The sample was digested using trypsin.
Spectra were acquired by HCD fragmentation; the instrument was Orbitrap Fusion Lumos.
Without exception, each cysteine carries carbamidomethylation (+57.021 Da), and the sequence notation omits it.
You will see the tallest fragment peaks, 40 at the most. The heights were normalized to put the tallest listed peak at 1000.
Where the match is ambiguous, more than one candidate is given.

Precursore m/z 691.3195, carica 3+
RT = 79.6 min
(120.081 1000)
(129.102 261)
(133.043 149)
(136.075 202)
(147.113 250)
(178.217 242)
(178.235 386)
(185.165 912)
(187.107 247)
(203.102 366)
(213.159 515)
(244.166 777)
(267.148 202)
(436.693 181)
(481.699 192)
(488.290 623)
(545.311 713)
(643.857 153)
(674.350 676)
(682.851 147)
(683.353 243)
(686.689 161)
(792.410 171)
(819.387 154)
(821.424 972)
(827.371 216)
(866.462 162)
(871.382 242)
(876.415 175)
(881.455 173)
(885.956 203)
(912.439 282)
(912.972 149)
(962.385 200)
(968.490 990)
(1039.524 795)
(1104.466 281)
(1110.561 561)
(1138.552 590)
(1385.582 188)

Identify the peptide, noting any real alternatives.
LVTGSDDNCAAFFEGPPFK (near certain, 98%)

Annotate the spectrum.
* 120.081 = immonium F
* 968.490 = y8
* 821.424 = y7
* 185.165 = a2
* 1039.524 = y9
* 545.311 = y5
* 674.350 = y6
* 488.290 = y4
* 1110.561 = y10
* 213.159 = b2
* 1104.466 = b11
* 129.102 = y1-H2O
* 147.113 = y1
* 962.385 = b9
* 133.043 = immonium C(cam)